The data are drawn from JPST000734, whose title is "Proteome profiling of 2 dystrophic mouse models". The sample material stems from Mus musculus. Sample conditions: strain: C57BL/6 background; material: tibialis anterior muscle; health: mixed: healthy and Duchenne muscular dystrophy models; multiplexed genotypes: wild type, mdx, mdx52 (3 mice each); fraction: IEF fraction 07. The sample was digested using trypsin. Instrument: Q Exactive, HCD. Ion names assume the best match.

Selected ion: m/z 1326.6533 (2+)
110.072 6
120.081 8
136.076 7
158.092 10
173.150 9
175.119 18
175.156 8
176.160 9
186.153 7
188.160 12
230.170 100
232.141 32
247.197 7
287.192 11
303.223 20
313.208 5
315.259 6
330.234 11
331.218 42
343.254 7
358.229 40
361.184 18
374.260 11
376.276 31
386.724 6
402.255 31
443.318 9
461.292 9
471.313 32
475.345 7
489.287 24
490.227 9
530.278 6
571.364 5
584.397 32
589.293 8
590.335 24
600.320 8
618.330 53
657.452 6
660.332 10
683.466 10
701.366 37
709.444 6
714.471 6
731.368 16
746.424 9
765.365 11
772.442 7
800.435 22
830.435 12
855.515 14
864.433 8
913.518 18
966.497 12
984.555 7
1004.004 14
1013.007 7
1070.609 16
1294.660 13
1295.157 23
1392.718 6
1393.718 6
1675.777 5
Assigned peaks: 230.170 -> whole tag, 618.330 -> b4, 331.218 -> b1, 701.366 -> b5-CH4SO, 232.141 -> y2, 402.255 -> b2, 590.335 -> a4, 489.287 -> b3, 1295.157 -> parent-CH4SO 2+ iso1, 800.435 -> b6-CH4SO, 303.223 -> a1, 913.518 -> b7-CH4SO, 361.184 -> y3, 175.119 -> y1, 731.368 -> y7, 1294.660 -> parent-CH4SO 2+, 830.435 -> y8, 765.365 -> b5, 374.260 -> a2, 158.092 -> y1-NH3, 660.332 -> y6, 490.227 -> y4, 461.292 -> a3, 589.293 -> y5, 864.433 -> b6, 120.081 -> imm(F), 600.320 -> b4-H2O, 984.555 -> b8-CH4SO, 1393.718 -> y13 iso1, 1392.718 -> y13
Candidates:
- [TMT6plex]-TASEM[Oxidation]VLADD[Dehydrated]NFSTIVAAVEEGR (45%)
- [TMT6plex]-TASEM[Oxidation]VLAD[Dehydrated]DNFSTIVAAVEEGR (45%)
The doubt is over which residue is modified.
Measured neutral mass: 2651.292 Da